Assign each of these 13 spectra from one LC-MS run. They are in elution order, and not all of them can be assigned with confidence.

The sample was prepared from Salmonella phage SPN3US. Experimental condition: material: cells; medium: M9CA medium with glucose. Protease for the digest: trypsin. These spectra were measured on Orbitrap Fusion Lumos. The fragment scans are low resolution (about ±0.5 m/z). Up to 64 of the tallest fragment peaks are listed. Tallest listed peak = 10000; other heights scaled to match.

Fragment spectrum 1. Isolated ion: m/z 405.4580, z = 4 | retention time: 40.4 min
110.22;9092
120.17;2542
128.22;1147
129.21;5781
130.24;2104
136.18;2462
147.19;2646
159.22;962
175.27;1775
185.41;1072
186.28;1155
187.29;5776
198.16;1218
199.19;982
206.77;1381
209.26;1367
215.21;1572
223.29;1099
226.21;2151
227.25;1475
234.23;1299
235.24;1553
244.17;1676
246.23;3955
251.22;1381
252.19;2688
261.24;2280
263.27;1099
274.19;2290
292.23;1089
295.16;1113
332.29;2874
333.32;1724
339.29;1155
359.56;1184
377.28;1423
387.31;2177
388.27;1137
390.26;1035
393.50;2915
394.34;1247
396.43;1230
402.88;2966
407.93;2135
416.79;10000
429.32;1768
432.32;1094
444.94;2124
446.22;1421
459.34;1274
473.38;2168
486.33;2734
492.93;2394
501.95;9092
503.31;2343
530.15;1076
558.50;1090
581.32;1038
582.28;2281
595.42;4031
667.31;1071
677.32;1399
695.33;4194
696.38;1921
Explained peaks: 147.19 = y1, 261.24 = y2, 332.29 = y3, 446.22 = y4, 503.31 = y5, 252.19 = b3, 582.28 = b7, 695.33 = b8, 416.79 = b9²⁺, 473.38 = b10²⁺, 501.95 = b11²⁺, 558.50 = b12²⁺, 129.21 = y1-H2O, 244.17 = y2-NH3, 429.32 = y4-NH3, 486.33 = y5-NH3, 339.29 = b4 or b8-H2O²⁺, 110.22 = imm(H), 696.38 = b8 M+1
Candidates: {"GGHSGGEIHLGLGNANK as its M+1 isotope": "very strong"}

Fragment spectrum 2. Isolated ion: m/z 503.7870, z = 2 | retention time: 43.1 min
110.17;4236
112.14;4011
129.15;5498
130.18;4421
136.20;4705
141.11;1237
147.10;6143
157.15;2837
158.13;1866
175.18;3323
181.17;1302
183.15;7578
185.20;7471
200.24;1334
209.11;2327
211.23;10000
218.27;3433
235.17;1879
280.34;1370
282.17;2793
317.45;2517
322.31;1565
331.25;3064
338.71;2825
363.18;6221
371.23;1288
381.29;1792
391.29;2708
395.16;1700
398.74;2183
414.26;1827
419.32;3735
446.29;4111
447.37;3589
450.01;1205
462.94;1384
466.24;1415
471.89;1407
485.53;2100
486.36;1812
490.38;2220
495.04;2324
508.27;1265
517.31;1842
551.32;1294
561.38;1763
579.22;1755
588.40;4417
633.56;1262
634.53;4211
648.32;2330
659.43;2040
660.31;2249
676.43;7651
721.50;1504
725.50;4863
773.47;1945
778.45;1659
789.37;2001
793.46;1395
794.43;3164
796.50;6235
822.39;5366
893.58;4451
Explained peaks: nothing assigned
Candidates: unknown

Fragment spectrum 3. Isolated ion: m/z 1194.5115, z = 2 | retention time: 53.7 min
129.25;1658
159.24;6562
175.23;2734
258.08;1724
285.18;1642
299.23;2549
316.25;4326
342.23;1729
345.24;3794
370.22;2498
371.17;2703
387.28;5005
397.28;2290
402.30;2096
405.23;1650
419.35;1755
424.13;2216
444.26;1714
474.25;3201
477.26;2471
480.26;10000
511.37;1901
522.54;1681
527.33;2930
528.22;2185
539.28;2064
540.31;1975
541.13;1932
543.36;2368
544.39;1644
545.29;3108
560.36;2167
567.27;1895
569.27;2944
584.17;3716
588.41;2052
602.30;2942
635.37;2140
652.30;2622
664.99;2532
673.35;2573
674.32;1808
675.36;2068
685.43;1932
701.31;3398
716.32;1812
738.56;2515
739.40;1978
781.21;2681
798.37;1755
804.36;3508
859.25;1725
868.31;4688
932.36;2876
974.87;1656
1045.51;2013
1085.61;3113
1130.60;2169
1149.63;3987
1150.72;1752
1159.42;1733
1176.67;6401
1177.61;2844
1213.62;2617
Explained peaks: 569.27 = y4, 716.32 = y5, 932.36 = y7, 1045.51 = y8, 1213.62 = y10, 345.24 = b3, 474.25 = b4, 545.29 = b5, 602.30 = b6, 701.31 = b7, 129.25 = y1-H2O, 527.33 = b5-H2O, 798.37 = b8-NH3, 673.35 = a7, 159.24 = imm(W)
Candidates: {"SAWEAGVNSDASPALSEM(ox)M(diox)QMK": "weak", "SAWEAGVNSDASPALSEM(ox)MQM(diox)K": "very weak", "SAWEAGVNSDASPALSEMM(diox)QM(ox)K": "very weak"}
Positional isomers that this scan does not fully resolve.

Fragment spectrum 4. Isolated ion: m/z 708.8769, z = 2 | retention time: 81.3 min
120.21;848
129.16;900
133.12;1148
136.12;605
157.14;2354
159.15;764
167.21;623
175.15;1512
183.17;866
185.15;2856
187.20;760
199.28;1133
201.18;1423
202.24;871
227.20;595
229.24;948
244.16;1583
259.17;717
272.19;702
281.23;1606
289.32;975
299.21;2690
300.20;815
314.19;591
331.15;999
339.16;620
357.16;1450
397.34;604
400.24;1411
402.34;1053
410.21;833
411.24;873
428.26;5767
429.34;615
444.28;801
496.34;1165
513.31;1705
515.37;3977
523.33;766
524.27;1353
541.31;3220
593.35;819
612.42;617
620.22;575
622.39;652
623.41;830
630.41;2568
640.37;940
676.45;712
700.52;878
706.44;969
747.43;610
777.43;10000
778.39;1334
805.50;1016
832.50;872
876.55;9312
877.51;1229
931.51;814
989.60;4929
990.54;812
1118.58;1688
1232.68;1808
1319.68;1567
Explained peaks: 175.15 = y1, 289.32 = y2, 402.34 = y3, 515.37 = y4, 630.41 = y5, 777.43 = y6, 876.55 = y7, 989.60 = y8, 1118.58 = y9, 1232.68 = y10, 1319.68 = y11, 185.15 = b2, 299.21 = b3, 428.26 = b4, 541.31 = b5, 640.37 = b6, 272.19 = y2-NH3, 167.21 = b2-H2O, 281.23 = b3-H2O, 410.21 = b4-H2O, 411.24 = b4-NH3, 523.33 = b5-H2O, 524.27 = b5-NH3, 622.39 = b6-H2O, 623.41 = b6-NH3, 400.24 = a4, 513.31 = a5, 157.14 = a2 or y1-H2O, 120.21 = imm(F), 429.34 = b4 M+1, 778.39 = y6 M+1, 877.51 = y7 M+1, 990.54 = y8 M+1
Candidates: {"PSNELVFDLINR": "very strong"}

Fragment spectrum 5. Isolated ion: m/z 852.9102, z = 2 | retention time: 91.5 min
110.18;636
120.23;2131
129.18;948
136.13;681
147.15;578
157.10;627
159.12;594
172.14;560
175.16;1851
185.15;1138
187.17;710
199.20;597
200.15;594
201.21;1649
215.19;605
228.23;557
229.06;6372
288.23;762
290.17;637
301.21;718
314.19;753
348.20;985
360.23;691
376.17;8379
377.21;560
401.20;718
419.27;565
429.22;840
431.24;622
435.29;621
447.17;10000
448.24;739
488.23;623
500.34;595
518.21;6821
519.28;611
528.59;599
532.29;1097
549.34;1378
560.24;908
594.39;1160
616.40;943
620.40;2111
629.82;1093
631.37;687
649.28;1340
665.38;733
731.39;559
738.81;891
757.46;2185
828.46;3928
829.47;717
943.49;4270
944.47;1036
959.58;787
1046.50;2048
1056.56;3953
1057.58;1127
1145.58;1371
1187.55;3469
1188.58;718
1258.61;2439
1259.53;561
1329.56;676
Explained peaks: 175.16 = y1, 288.23 = y2, 435.29 = y3, 549.34 = y4, 620.40 = y5, 757.46 = y6, 828.46 = y7, 943.49 = y8, 1056.56 = y9, 1187.55 = y10, 594.39 = y10²⁺, 1258.61 = y11, 629.82 = y11²⁺, 1329.56 = y12, 665.38 = y12²⁺, 738.81 = y13²⁺, 229.06 = b2, 376.17 = b3, 447.17 = b4, 518.21 = b5, 649.28 = b6, 157.10 = y1-H2O, 532.29 = y4-NH3, 429.22 = b4-H2O, 500.34 = b5-H2O, 631.37 = b6-H2O, 201.21 = a2, 348.20 = a3, 419.27 = a4, 110.18 = imm(H), 120.23 = imm(F), 377.21 = b3 M+1, 448.24 = b4 M+1, 519.28 = b5 M+1, 829.47 = y7 M+1, 944.47 = y8 M+1, 1057.58 = y9 M+1, 1188.58 = y10 M+1, 1259.53 = y11 M+1
Candidates: {"(+26)-SDFAAMLDAHANFLR": "strong"}

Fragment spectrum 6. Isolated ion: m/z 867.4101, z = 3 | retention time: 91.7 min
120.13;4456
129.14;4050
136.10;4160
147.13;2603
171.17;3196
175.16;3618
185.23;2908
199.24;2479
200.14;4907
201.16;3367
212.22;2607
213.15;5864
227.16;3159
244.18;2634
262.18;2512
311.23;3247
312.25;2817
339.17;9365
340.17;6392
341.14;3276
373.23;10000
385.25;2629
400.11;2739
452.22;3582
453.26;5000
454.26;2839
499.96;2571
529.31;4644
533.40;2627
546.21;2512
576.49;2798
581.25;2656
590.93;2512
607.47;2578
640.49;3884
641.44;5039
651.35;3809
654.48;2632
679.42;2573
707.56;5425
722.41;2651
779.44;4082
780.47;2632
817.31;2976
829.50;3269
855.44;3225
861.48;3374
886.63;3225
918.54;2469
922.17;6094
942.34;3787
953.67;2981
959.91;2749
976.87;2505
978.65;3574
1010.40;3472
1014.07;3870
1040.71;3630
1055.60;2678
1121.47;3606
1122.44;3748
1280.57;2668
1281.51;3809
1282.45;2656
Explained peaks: 147.13 = y1, 262.18 = y2, 1122.44 = y10, 373.23 = b4, 129.14 = y1-H2O, 120.13 = imm(F)
Candidates: {"LSGDIVEFAQGMMVLRTC(cam)GSDADK": "very weak", "TEESEMAYLTGEQIDRLLEESR as its M+1 isotope": "very weak"}
The evidence is split between these peptides.

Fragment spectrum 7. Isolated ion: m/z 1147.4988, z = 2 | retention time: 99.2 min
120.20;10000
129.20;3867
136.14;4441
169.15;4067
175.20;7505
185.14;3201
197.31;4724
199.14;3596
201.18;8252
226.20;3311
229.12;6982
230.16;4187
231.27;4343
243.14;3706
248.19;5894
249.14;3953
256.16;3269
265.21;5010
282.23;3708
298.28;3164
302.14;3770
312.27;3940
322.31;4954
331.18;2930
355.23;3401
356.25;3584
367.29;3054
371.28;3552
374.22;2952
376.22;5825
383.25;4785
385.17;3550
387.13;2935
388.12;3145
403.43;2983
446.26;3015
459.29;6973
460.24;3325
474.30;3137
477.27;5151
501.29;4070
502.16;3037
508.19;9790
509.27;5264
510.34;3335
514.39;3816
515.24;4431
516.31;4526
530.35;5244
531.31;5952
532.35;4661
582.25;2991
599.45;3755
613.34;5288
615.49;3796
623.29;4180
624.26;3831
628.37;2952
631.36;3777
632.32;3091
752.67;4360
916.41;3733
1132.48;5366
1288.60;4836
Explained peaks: nothing assigned
Candidates: no confident match

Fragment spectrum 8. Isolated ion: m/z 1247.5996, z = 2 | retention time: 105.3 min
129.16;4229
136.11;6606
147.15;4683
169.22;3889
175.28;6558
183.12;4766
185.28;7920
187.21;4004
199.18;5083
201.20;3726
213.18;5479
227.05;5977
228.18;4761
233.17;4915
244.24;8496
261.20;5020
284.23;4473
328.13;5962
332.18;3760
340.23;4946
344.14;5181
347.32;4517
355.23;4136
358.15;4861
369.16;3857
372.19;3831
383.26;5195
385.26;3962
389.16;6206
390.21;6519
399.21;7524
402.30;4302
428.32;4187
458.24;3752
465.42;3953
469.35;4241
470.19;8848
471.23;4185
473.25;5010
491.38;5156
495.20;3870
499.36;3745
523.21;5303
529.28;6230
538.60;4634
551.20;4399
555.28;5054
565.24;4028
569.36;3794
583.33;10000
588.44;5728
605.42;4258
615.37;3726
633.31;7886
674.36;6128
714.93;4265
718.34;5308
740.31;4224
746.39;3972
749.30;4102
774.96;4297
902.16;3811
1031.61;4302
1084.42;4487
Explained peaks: 175.28 = y1, 402.30 = y3, 473.25 = y4, 261.20 = b2, 390.21 = b3, 491.38 = b4, 633.31 = b6, 746.39 = b7, 1031.61 = b10, 372.19 = b3-H2O, 615.37 = b6-H2O, 233.17 = a2
Candidates: {"YPETAALVADWTDEQIW(diox)ALNR": "very weak", "YPETAALVADW(diox)TDEQIWALNR": "very weak"}
Positional isomers that this scan does not fully resolve.

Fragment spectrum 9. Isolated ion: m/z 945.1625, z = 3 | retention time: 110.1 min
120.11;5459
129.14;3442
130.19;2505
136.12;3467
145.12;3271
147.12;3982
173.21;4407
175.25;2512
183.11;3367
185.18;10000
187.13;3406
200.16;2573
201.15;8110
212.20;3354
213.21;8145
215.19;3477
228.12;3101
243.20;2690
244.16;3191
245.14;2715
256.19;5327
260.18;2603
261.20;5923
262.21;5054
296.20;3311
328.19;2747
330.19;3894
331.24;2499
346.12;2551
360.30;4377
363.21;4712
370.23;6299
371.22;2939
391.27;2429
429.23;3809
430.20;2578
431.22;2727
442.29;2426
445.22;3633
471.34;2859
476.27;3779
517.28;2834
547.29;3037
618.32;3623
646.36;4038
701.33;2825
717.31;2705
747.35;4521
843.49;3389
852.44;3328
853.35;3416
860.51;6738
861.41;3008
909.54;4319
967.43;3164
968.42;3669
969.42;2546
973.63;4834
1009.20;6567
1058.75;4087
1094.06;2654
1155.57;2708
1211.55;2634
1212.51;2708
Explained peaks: 147.12 = y1, 262.21 = y2, 363.21 = y3, 476.27 = y4, 547.29 = y5, 618.32 = y6, 747.35 = y7, 860.51 = y8, 973.63 = y9, 213.21 = b2, 360.30 = b3, 843.49 = b7, 701.33 = b12²⁺, 129.14 = y1-H2O, 346.12 = y3-NH3, 442.29 = b4-NH3, 185.18 = a2, 120.11 = imm(F), 861.41 = y8 M+1
Candidates: {"IVFVDIRPDTMNIDETLIEAAITDK as its M+1 isotope": "very strong"}

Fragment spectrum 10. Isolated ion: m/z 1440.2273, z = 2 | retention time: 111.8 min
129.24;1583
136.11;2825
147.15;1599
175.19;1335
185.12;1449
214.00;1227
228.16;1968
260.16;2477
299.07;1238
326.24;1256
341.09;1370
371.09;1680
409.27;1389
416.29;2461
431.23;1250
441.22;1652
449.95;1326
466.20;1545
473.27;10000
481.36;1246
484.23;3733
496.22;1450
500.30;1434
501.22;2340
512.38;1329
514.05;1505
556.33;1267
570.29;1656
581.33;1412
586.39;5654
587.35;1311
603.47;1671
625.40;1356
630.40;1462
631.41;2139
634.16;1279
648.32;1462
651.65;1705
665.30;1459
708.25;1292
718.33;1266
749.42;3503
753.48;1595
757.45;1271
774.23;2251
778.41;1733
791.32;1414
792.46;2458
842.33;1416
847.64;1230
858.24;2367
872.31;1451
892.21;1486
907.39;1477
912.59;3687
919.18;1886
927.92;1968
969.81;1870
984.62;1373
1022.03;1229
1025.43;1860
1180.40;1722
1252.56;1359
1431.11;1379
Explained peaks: 147.15 = y1, 260.16 = y2, 416.29 = y4, 473.27 = y5, 586.39 = y6, 749.42 = y7, 912.59 = y8, 501.22 = b5, 648.32 = b6, 792.46 = b8, 907.39 = b9, 984.62 = b19²⁺, 371.09 = b4-NH3, 484.23 = b5-NH3, 718.33 = b7-NH3, 1252.56 = b12-NH3, 1431.11 = parent-H2O²⁺, 136.11 = imm(Y), 587.35 = y6 M+1
Candidates: {"N(deam)GTNLFSGDKYAGLSEQALYYIGGVIK": "moderate", "NGTN(deam)LFSGDKYAGLSEQALYYIGGVIK": "very weak"}
Positional isomers that this scan does not fully resolve.

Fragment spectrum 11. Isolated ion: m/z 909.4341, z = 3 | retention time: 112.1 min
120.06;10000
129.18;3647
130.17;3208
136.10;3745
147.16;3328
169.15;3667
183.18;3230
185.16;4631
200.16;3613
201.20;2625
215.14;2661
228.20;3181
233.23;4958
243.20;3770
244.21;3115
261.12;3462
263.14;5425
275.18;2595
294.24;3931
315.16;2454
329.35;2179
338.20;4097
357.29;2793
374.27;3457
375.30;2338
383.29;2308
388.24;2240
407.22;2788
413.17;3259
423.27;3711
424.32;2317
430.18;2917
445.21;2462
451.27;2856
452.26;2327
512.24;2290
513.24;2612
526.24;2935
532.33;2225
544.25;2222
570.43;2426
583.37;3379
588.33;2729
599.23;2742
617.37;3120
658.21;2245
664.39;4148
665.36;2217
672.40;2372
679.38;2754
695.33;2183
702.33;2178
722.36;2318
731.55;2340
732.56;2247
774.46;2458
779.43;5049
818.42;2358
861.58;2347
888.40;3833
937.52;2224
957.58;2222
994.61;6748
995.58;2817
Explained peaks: 147.16 = y1, 294.24 = y2, 407.22 = y3, 664.39 = y6, 779.43 = y7, 937.52 = y9, 994.61 = y10, 228.20 = b2, 315.16 = b3, 430.18 = b4, 672.40 = b6, 129.18 = y1-H2O, 413.17 = b4-NH3, 818.42 = b7-NH3, 200.16 = a2, 120.06 = imm(F), 136.10 = imm(Y), 665.36 = y6 M+1, 995.58 = y10 M+1
Candidates: {"QVSDLEYALC(cam)NSFGFGGTN(deam)GSLIFK as its M+1 isotope": "strong"}

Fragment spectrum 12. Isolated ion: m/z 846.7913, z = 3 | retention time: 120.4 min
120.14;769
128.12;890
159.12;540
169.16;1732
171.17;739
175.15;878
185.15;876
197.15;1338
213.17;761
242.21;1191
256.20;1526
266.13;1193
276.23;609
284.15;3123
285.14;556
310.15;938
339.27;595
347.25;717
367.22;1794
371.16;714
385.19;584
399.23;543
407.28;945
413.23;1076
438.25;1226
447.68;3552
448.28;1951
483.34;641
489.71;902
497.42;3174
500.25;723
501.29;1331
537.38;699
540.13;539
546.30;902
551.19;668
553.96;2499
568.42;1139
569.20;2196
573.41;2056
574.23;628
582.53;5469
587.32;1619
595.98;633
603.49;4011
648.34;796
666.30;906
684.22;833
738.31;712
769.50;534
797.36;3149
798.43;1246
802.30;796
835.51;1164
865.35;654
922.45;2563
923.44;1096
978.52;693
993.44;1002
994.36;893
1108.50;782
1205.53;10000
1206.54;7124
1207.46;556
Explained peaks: 175.15 = y1, 276.23 = y2, 347.25 = y3, 573.41 = y5, 835.51 = y7, 922.45 = y8, 1108.50 = y9, 1205.53 = y10, 603.49 = y10²⁺, 284.15 = b2, 413.23 = b3, 500.25 = b4, 587.32 = b5, 684.22 = b6, 797.36 = b7, 399.23 = b7²⁺, 447.68 = b8²⁺, 993.44 = b9, 497.42 = b9²⁺, 553.96 = b10²⁺, 582.53 = b11²⁺, 266.13 = b2-H2O, 569.20 = b5-H2O, 666.30 = b6-H2O, 128.12 = a1, 256.20 = a2, 385.19 = a3, 120.14 = imm(F), 159.12 = imm(W), 574.23 = y5 M+1, 798.43 = b7 M+1, 923.44 = y8 M+1, 1206.54 = y10 M+1
Candidates: {"(ac)-LQESSPLPVLGAVPWSFDLIATR": "strong"}

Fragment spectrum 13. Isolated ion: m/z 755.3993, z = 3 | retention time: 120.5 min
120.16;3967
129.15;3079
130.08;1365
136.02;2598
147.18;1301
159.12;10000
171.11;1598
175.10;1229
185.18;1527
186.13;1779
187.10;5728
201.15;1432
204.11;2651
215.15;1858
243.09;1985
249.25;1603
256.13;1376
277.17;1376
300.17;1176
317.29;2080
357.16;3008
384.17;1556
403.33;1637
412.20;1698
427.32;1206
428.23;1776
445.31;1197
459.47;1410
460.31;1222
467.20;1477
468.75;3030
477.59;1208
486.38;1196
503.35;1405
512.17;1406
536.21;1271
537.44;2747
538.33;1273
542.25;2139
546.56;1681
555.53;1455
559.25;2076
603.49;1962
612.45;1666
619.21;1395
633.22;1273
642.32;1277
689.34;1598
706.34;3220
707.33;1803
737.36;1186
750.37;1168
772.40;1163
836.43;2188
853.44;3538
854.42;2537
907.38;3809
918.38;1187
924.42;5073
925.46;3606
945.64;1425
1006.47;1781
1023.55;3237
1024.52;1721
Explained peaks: 147.18 = y1, 204.11 = y2, 317.29 = y3, 445.31 = y4, 706.34 = y6, 924.42 = y8, 1023.55 = y9, 603.49 = y11²⁺, 945.64 = y18²⁺, 187.10 = b2, 129.15 = y1-H2O, 186.13 = y2-H2O, 300.17 = y3-NH3, 428.23 = y4-NH3, 689.34 = y6-NH3, 836.43 = y7-NH3, 1006.47 = y9-NH3, 256.13 = b3-H2O, 357.16 = b4-H2O, 612.45 = b13-H2O²⁺, 159.12 = a2, 427.32 = y7²⁺ or y4-H2O, 542.25 = y5-NH3 or b6-NH3, 559.25 = b6 or y5, 120.16 = imm(F), 707.33 = y6 M+1, 925.46 = y8 M+1, 1024.52 = y9 M+1
Candidates: {"SVSTPSAQTLSS(-h2o)LVAFFNQLGK": "very weak", "SVSTPS(-h2o)AQTLSSLVAFFNQLGK": "very weak", "SVSTPSAQT(-h2o)LSSLVAFFNQLGK": "very weak", "SVSTPSAQTLS(-h2o)SLVAFFNQLGK": "very weak"}
Positional isomers that this scan does not fully resolve.